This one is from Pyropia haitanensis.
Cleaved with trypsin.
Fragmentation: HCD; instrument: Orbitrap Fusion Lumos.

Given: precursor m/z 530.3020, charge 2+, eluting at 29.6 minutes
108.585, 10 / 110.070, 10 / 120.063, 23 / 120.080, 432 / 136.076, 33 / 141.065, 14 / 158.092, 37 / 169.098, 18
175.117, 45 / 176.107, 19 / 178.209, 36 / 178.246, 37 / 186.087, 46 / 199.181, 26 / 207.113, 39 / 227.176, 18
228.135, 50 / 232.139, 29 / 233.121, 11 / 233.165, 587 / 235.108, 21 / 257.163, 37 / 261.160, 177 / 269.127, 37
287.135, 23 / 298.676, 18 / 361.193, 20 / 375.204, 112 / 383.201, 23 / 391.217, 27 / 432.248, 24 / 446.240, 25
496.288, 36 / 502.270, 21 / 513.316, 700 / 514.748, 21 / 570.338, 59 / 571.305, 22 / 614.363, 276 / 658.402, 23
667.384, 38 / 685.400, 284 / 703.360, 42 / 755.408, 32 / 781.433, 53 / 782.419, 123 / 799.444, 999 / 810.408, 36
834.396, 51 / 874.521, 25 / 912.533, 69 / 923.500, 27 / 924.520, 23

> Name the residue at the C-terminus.
Arginine, R.

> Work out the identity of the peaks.
799.444 (y(8)) | 513.316 (y(5)) | 233.165 (a(2)) | 120.080 (imm F) | 685.400 (y(7)) | 614.363 (y(6)) | 261.160 (b(2)) | 782.419 (y(8)-NH3) | 375.204 (b(3)) | 912.533 (y(9)) | 781.433 (y(8)-H2O) | 228.135 (LN internal) | 186.087 (NA internal) | 175.117 (y(1)) | 667.384 (y(7)-H2O) | 269.127 (NAT-H2O internal) | 257.163 (y(5) 2+) | 158.092 (y(1)-NH3) | 496.288 (y(5)-NH3) | 232.139 (y(2)) | 391.217 (y(8)-H2O 2+) | 446.240 (b(4)) | 287.135 (NAT internal) | 298.676 (y(6)-H2O 2+) | 169.098 (PA internal)

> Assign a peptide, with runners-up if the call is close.
FLNATPALGR
Estimated probability: 99%

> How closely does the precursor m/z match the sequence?
Error +2.0 ppm vs. calculated m/z 530.3009.

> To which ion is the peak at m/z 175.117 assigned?
For m/z 175.117, the assignment is y(1): the last residue (R), charge 1+.